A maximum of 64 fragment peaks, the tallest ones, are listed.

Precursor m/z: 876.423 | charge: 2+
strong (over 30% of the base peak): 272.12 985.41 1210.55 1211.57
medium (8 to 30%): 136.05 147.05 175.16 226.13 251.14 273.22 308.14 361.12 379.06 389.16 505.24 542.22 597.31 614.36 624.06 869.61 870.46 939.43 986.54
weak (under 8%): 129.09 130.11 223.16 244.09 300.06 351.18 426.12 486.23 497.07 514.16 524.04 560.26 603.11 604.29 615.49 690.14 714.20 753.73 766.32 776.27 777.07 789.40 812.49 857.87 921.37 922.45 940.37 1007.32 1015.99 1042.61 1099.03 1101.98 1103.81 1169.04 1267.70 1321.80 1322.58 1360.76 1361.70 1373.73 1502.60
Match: SYGAYPQPYQPLDPR
Match confidence: almost certain, 99%
Competing matches: none in contention
Modified residues: none
Molecular formula: C81H114N20O24
Monoisotopic mass: 1750.8315 Da
Share of listed intensity explained: 51%
Cleavages seen: 8 of 14
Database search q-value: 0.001
Explained peaks:
175.16,y1
272.12,y2
597.31,y5
985.41,y8
1210.55,y10
1373.73,y11
251.14,b2
308.14,b3
379.06,b4
542.22,b5
361.12,b4-H2O
223.16,a2
351.18,a4
514.16,a5
136.05,imm. Y
986.54,y8+i
1211.57,y10+i

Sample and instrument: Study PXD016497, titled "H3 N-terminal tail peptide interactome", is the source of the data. In terms of species, the sample is from Xenopus laevis. Experimental condition: material: egg extract; extract: biotinylated H3.3 N-terminal tail peptide pull-down, streptavidin beads. The peptides result from digestion with trypsin. Acquired on Orbitrap Fusion with HCD. Expect fragment mass errors of up to 0.5 m/z.